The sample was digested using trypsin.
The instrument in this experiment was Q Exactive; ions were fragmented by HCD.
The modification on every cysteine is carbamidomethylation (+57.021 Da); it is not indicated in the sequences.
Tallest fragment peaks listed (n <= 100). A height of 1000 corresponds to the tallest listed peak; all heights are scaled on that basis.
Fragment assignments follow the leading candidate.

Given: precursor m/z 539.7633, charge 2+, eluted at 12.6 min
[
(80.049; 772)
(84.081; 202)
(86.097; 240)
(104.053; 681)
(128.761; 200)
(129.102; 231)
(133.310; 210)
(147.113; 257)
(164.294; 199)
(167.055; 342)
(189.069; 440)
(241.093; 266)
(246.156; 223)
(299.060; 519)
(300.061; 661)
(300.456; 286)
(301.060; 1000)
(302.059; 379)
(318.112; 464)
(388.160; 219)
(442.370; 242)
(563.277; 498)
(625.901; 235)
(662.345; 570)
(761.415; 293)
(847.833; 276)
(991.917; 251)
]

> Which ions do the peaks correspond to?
{"y2 +AR": 246.16, "y5 +STE": 563.28, "y6 +V": 662.35, "y7 +V": 761.42, "b2 +MG": 189.07, "b3 +E": 318.11, "immonium M": 104.05}

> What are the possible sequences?
MGEVVSTEAR - 99%